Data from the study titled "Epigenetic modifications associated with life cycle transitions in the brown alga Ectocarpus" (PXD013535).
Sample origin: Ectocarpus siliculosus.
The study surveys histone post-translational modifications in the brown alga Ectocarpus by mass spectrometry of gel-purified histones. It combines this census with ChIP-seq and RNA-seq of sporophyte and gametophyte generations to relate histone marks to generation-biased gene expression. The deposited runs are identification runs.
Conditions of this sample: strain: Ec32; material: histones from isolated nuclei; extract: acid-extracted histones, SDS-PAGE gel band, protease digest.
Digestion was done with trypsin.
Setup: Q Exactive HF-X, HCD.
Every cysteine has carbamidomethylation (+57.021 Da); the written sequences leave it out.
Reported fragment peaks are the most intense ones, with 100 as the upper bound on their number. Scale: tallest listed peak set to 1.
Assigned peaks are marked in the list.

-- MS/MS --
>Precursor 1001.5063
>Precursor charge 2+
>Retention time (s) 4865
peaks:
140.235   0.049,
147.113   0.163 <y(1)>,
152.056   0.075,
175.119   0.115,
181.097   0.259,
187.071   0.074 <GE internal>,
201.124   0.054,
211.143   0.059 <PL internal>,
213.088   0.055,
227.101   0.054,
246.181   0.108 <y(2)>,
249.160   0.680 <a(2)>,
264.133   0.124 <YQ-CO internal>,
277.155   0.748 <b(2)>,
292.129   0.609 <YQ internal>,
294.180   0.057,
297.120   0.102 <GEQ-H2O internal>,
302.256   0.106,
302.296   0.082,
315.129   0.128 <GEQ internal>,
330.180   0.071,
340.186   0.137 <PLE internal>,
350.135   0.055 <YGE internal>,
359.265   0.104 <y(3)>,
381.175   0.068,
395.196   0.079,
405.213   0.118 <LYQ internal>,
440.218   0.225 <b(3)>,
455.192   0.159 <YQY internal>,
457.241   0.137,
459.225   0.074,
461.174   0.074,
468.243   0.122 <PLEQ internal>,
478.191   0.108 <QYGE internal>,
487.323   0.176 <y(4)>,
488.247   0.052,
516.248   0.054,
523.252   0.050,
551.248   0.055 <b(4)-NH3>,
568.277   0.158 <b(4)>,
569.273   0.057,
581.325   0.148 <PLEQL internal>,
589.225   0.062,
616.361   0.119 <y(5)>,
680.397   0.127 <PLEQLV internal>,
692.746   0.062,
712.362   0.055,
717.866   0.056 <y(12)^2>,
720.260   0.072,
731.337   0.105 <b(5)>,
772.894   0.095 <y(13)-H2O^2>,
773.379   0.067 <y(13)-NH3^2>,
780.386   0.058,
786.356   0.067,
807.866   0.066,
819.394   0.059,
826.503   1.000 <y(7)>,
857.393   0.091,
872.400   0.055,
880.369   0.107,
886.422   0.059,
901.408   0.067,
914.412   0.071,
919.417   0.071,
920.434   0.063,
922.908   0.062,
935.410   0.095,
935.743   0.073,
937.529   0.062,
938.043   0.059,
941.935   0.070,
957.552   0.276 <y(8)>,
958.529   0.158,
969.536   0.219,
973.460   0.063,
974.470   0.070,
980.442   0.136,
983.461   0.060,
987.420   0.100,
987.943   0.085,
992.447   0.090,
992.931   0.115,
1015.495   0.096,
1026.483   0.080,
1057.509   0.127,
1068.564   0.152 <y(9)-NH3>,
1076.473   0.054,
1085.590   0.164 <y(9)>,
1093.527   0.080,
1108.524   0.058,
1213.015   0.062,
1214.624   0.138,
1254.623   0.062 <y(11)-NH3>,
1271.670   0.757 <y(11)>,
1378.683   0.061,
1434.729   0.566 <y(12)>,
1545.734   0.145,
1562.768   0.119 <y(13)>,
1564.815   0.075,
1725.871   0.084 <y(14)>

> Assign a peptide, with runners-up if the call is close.
YLYQYGEQMPLEQLVK (0.99)

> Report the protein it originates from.
Proteasome subunit alpha type (Esi_0056_0116, D8LQ20), residues 97 to 112.